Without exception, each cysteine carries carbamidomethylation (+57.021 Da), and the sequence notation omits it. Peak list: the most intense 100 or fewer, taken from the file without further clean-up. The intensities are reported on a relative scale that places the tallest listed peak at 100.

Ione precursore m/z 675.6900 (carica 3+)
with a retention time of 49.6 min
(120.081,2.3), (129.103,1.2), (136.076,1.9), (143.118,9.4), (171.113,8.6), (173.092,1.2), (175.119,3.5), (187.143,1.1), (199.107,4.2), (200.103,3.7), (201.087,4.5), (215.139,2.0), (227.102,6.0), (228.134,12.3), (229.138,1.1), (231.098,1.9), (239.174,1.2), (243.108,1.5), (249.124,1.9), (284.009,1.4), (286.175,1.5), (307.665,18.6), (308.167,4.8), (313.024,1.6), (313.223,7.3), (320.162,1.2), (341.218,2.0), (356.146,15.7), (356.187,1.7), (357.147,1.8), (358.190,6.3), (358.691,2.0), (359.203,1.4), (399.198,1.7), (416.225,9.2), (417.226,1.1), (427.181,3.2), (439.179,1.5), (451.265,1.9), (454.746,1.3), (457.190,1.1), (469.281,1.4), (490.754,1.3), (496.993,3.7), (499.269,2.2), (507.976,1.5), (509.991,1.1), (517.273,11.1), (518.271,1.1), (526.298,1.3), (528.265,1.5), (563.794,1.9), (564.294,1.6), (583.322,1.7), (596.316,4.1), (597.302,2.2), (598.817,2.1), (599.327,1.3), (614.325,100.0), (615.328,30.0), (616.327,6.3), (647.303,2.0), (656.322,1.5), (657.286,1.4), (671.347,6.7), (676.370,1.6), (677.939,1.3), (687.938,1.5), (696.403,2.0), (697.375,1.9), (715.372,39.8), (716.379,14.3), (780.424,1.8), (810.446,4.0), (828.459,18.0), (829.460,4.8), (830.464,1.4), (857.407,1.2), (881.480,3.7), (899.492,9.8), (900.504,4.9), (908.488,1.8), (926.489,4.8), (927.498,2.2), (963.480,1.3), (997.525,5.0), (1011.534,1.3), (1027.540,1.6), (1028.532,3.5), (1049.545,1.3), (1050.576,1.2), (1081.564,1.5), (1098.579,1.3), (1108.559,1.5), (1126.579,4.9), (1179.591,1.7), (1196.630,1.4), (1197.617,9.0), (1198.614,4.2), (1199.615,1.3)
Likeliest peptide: GLGLGANLTEAQ[Deamidated]ALTPTGPSR (strong) / GLGLGANLTEAQALTPTGPSR as its M+1 isotope (very weak)
Modifications: deamidation on Q12; Molecular formula: C86H145N25O31; Calculated mass: 2024.0538 Da; Mass error: -2.8 ppm; Share of listed intensity explained: 81%; Protein match: G-patch domain and KOW motifs-containing protein (GPKOW, Q92917); Protein's organism: Homo sapiens; Observed mass: 2024.048 Da; Residues whose order the peaks leave open: G1-L2, G5-A6, T9-E10, P19-S20
Peaks accounted for, assuming the first: y1 175.119 | y3 359.203 | y4 416.225 | y5 517.273 | y6 614.325 | y6^2 307.665 | y7 715.372 | y7^2 358.190 | y8 828.459 | y9 899.492 | y10 1028.532 | b2 171.113 | b3 228.134 | b4 341.218 | b6 469.281 | b7 583.322 | b8 696.403 | b10 926.489 | b11 997.525 | b12 1126.579 | b13 1197.617 | y4-NH3 399.198 | y4-NH3^2 200.103 | y6-H2O 596.316 | y6-NH3 597.302 | y8-H2O 810.446 | y9-H2O 881.480 | y11-H2O 1081.564 | b6-H2O 451.265 | b9-NH3 780.424 | b10-H2O 908.488 | b12-H2O 1108.559 | b13-H2O 1179.591 | a2 143.118 | a4 313.223 | a12 1098.579 | internal EA-CO 173.092 | internal LT-CO 187.143 | internal TP 199.107 | internal EA 201.087 | internal LT 215.139 | internal TE 231.098 | internal GAN 243.108 | internal ALT 286.175 | b3+i 229.138 | y6^2+i 308.167 | y7^2+i 358.691 | y4+i 417.226 | y6+i 615.328 | y6+2i 616.327 | y7+i 716.379 | y8+i 829.460 | y8+2i 830.464 | b10+i 927.498 | b13+i 1198.614 | b13+2i 1199.615

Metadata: The sample derives from Homo sapiens. Cleavage enzyme: trypsin. Dissociation method: HCD.